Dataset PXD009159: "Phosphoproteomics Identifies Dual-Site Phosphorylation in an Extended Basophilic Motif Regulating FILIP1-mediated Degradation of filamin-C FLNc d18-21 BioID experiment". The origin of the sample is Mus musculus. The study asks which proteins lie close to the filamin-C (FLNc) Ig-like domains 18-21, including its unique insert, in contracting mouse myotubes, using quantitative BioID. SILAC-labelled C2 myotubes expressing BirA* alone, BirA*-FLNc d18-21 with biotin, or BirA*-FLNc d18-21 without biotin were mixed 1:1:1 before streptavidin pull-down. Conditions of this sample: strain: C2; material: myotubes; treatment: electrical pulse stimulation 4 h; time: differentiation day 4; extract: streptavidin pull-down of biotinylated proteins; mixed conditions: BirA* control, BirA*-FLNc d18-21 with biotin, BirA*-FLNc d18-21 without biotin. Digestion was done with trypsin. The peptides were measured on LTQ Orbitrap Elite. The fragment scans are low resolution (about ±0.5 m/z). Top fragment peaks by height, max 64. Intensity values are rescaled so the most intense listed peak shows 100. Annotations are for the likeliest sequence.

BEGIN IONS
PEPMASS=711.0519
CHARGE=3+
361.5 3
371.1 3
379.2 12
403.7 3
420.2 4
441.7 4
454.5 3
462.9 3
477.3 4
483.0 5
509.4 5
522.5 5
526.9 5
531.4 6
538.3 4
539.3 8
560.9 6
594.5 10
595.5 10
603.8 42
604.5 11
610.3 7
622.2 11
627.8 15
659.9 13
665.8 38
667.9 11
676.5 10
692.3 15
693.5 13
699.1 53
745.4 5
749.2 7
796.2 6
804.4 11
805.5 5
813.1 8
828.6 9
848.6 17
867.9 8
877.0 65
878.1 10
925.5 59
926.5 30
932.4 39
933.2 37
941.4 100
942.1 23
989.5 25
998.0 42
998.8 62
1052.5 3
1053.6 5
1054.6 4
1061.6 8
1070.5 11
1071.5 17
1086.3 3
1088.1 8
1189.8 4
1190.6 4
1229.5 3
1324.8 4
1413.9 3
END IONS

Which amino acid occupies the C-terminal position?
Lysine, i.e. K.

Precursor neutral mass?
With 1.00728 as the proton mass, (m/z − 1.00728) × 3 = 2130.134 Da.

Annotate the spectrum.
699.1 y7
828.6 y8
925.5 y9
1061.6 y10
531.4 y10++
627.8 y12++
692.3 y13++
813.1 y15++
848.6 y16++
877.0 y17++
941.4 y18++
998.0 y19++
665.8 y19+++
379.2 b3
1070.5 b10
603.8 b11++
745.4 b14++
796.2 b15++
867.9 y17-H2O++
1052.5 b10-H2O
1053.6 b10-NH3
526.9 b10-H2O++
659.9 b19+++ or y19-H2O+++
804.4 y15-NH3++ or y15-H2O++
926.5 y9 isotope
1054.6 b10-NH3 isotope

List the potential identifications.
K(+8)IEGAQNQGK(+8)K(+8)PEGTSNQGK(+8)
Confidence: near certain
Next best: none in contention

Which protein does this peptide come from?
Ribosome-binding protein 1 (Rrbp1, Q99PL5), residues 431 to 450.

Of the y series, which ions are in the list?
y7, y8, y9, y10, y12, y13, y15, y16, y17, y18 and y19.

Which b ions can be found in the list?
b3, b10, b11, b14 and b15.